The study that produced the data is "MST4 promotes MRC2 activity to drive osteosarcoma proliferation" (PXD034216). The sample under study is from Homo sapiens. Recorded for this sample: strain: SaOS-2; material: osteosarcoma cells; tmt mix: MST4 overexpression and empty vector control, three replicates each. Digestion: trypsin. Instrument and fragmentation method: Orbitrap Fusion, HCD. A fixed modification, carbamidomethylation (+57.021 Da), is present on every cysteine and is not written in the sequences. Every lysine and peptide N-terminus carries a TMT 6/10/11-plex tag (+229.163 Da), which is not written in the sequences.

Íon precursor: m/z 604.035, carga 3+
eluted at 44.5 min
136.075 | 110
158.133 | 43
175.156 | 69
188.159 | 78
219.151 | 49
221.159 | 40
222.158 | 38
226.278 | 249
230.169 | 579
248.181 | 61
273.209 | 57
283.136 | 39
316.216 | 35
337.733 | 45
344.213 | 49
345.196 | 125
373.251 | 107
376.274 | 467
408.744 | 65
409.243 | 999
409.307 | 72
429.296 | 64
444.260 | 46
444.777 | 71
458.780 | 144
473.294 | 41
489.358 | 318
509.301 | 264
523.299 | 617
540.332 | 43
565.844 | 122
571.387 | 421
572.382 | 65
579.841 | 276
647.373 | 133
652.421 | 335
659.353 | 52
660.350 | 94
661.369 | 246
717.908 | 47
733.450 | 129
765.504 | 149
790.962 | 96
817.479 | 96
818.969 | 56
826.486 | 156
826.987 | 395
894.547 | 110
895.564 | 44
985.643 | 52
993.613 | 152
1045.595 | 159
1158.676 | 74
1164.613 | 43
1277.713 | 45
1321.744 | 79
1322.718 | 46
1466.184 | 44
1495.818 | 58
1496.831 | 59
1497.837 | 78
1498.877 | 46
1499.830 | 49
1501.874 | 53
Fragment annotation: immonium Y at 136.075; tag ion at 230.169; b1+ at 345.196; y1+ at 376.274; b3++ at 409.243; b4++ at 458.780; internal KD at 473.294; y2+ at 489.358; b5++ at 523.299; b6++ at 579.841; y3+ at 652.421; b7++ at 661.369; b8++ at 717.908; y8++ at 733.450; y4+ at 765.504; b3+ at 817.479; y5+ at 894.547; y6+ at 993.613; b5+ at 1045.595; b6+ at 1158.676; b7+ at 1321.744
Proposed peptides:
  DKDVELYLK - 0.99
Molecular formula: C75[13C]12H143N14[15N]3O23; Calculated monoisotopic mass: 1809.0856 Da; Intensity explained: 58%; Bond coverage: 7 of 8; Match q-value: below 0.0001; Protein match: TBC1 domain family member 13 (TBC1D13, Q9NVG8); Protein positions: 297-305; Protein's organism: Homo sapiens; Observed mass: 1809.083 Da; Stretches of unproven order: K2-D3